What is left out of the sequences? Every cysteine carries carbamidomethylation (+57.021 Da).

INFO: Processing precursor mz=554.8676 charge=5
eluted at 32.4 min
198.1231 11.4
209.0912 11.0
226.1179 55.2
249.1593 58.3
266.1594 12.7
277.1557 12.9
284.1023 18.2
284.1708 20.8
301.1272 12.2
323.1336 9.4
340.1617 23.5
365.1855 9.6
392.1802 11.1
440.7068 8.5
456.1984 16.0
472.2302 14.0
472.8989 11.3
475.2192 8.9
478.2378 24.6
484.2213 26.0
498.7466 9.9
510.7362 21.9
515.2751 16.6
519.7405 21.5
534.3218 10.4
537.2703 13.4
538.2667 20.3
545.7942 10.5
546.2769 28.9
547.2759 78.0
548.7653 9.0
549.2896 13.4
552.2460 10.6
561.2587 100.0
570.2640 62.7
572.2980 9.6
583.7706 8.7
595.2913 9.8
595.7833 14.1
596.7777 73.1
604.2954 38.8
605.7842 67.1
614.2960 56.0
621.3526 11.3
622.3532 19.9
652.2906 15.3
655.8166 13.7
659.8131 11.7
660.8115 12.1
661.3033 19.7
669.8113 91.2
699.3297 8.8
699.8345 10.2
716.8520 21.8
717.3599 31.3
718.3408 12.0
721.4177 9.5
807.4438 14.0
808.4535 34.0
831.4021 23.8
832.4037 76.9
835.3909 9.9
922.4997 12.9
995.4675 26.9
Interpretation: GNFHVSTHSATAQPQNPDM[Oxidation]THVIHK [very high]
Modifications: oxidation on M19; Elemental formula: C118H180N38O38S; Precursor mass error: -0.9 ppm; Intensity explained: 62%; Bonds covered: 12 of 24; Protein: Endoplasmic reticulum-Golgi intermediate compartment protein 1 (ERGIC1, Q969X5); Neutral mass: 2769.302 Da; Order not shown by the fragments: G1-H4, V5-H8, D18-I23, H24-K25
Assignments: [(198.1231, "internal-QP-CO"), (226.1179, "internal-QP"), (266.1594, "y_2-H2O+"), (284.1708, "y_2+"), (301.1272, "b_3-H2O+"), (340.1617, "internal-PQN"), (365.1855, "y_9+++"), (440.7068, "b_8++"), (456.1984, "b_4+"), (475.2192, "b_9-H2O++"), (478.2378, "y_12+++"), (484.2213, "b_9++"), (498.7466, "y_8++"), (510.7362, "b_10-H2O++"), (515.2751, "y_9-CH4SO++"), (519.7405, "b_10++"), (538.2667, "y_9-H2O++"), (547.2759, "y_9++"), (561.2587, "b_11-H2O++"), (570.2640, "b_11++"), (572.2980, "y_10-CH4SO++"), (595.2913, "y_10-H2O++"), (595.7833, "y_10-NH3++"), (596.7777, "b_12-H2O++"), (604.2954, "y_10++"), (605.7842, "b_12++"), (659.8131, "y_11-NH3++"), (660.8115, "b_13-H2O++"), (661.3033, "b_13-NH3++"), (669.8113, "b_13++"), (716.8520, "y_12++"), (717.3599, "y_12++ isotope"), (718.3408, "b_14++")]

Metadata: Sample origin: Homo sapiens. Conditions of this sample: strain: HCA2-hTert; material: primary fibroblasts; genotype: ATG5 knockout; treatment: heavy SILAC labeling (13C6 Arg, 13C6 Lys); time: 4 days of labeling; medium: SILAC MEM with 15% dialyzed FBS; setting: confluent quiescent culture; fraction: 5. Fragmentation type: HCD.